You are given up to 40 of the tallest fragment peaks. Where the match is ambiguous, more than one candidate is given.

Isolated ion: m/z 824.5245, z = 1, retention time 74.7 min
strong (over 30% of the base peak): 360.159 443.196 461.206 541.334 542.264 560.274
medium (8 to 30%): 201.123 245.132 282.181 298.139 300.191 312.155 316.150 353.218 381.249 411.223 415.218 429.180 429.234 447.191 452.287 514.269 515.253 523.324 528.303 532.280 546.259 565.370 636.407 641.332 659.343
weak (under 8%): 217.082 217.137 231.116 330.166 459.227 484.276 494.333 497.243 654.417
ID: VAIPLAAGL
Conf.: 95%
Other contenders: n/a
Elemental formula: C39H69N9O10 | Precursor error: +0.6 ppm | Backbone bonds with an ion: 6 of 8 | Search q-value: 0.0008 | Source protein: Dolichol phosphate-mannose biosynthesis regulatory protein (DPM2, O94777) | Protein positions: 51-59 | Taxon: Homo sapiens
Fragment ions:
  282.181 internal-AIP
  353.218 internal-PLAA
  381.249 b4+
  494.333 b5+
  541.334 y6+
  565.370 b6+
  636.407 b7+
  654.417 y7+

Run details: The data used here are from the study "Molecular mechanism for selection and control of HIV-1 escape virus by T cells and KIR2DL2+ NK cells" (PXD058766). Species in the dataset: Homo sapiens and Human immunodeficiency virus 1. The sample: strain: CD4.221-C*12:02; material: B lymphoblastoid cells; treatment: HIV-1 NL4-3 PolV472A infection; genotype: virus Pol V472A mutant; time: 3 days post infection; extract: HLA class I peptides (W6/32 immunoprecipitation); fraction: odd fraction pool. No enzymatic digestion preceded the measurement of these peptides. Instrument = Q Exactive HF.